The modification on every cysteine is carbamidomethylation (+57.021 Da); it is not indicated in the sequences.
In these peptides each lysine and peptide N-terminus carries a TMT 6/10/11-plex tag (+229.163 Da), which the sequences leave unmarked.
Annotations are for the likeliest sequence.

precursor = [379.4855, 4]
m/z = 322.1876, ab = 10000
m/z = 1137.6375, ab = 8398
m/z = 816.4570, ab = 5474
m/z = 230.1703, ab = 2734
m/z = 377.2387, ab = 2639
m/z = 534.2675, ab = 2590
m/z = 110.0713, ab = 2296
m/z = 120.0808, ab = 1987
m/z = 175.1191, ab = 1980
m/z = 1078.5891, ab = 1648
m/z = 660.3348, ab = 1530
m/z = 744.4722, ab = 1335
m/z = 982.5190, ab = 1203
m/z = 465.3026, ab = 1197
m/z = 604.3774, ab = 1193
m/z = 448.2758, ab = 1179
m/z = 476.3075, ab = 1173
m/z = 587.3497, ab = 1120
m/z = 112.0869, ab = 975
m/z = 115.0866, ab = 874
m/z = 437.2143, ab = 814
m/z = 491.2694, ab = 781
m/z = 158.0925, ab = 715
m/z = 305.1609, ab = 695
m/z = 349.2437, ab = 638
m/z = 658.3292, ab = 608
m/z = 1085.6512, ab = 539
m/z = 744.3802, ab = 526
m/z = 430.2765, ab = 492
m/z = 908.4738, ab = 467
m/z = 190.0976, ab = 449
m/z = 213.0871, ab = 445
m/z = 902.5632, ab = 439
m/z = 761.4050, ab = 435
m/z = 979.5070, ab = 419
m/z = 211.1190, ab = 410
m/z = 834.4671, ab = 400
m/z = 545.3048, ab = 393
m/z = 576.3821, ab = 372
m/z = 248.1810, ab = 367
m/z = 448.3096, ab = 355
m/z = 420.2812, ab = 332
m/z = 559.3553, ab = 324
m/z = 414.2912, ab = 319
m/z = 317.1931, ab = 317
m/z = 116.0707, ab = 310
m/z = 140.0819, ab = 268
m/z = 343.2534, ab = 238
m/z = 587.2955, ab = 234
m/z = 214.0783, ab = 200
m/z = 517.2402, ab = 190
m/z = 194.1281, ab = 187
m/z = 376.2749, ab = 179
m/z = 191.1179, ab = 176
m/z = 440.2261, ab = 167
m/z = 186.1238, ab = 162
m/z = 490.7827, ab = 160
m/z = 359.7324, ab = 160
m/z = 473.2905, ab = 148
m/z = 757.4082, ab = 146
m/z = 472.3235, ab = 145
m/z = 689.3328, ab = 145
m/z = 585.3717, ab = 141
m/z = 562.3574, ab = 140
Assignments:
y(1) +R: 175.1191
y(3) +AA: 317.1931
y(4) +L: 430.2765
y(5) +D: 545.3048
y(6) +K: 902.5632
b(1) +F: 377.2387
b(2) +V: 476.3075
b(5) +HKD: 1085.6512
y(1)-NH3: 158.0925
a(1): 349.2437
a(2): 448.3096
a(3): 585.3717
H immonium: 110.0713
R-NH3 immonium: 112.0869
F immonium: 120.0808
cleaved tag: 230.1703
Sequence: FVHKDLAAR
Assignment confidence: 99%
Also possible: nothing close
Mods: only the fixed ones
Chemical formula: C64[13C]8H117N17[15N]2O16
Calculated mass: 1513.9135 Da
Precursor error: -0.4 ppm
Explained intensity: 27%
Bonds covered: 7 of 8
Measured neutral mass: 1513.913 Da
Order not fixed by the main ion series: none

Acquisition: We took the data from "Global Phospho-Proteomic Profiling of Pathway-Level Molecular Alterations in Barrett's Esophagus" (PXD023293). Sample species: Homo sapiens. Sample details: material: esophageal biopsy; multiplexed: Barrett's esophagus, paired adjacent normal and non-Barrett's control biopsies. The protein sample was treated with trypsin for digestion. Acquired on Q Exactive HF-X. Charge deconvolution was applied to those fragments whose charge was readable.